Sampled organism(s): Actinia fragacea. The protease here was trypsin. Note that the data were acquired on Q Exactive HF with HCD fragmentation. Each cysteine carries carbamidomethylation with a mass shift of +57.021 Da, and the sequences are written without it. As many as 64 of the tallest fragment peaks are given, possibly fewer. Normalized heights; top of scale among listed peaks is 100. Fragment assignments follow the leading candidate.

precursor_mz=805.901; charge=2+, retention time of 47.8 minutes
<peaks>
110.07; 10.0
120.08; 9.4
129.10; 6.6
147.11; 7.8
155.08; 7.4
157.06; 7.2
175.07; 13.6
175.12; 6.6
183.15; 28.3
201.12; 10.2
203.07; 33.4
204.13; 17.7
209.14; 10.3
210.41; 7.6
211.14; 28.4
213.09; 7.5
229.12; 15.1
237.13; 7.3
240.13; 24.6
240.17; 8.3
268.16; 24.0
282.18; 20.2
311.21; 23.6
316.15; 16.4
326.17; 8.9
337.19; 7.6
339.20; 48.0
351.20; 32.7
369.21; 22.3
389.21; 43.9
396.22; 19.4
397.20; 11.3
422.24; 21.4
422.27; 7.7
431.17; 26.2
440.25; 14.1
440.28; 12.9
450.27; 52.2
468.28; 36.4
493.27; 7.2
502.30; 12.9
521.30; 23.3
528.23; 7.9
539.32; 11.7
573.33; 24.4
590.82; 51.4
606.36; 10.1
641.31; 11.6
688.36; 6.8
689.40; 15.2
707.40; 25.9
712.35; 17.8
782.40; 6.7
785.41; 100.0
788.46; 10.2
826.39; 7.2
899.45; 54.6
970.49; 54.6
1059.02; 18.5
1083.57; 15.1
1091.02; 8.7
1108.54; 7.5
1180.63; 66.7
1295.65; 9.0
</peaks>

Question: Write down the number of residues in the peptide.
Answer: It has 16 residues.

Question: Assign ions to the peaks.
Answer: 147.11 [y1 +K]; 204.13 [y2 +G]; 389.21 [y4 +GQ]; 502.30 [y5 +I]; 573.33 [y6 +A]; 688.36 [y7 +D]; 785.41 [y8 +P]; 899.45 [y9 +N]; 970.49 [y10 +A]; 1083.57 [y11 +L]; 1180.63 [y12 +P]; 590.82 [y12 2+]; 1295.65 [y13 +D]; 203.07 [b2 +SD]; 316.15 [b3 +L]; 431.17 [b4 +D]; 528.23 [b5 +P]; 641.31 [b6 +L]; 712.35 [b7 +A]; 826.39 [b8 +N]; 129.10 [y1-H2O]; 175.07 [a2]; 183.15 [int(PL-CO)]; 201.12 [int(DL-CO)]; 211.14 [int(PL)]; 213.09 [int(DP)]; 229.12 [int(DL)]; 282.18 [int(PLA)]; 326.17 [int(LDP)]; 396.22 [int(PLAN)]; 397.20 [int(DPLA)]; 493.27 [int(PLANP)]

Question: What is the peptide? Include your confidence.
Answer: SDLDPLANPDAIGQGK
Conf.: high, 99%

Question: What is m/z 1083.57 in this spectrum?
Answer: Identity of m/z 1083.57: y11 - the last 11 residues (LANPDAIGQGK), charge 1+.

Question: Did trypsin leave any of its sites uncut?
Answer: The peptide contains none.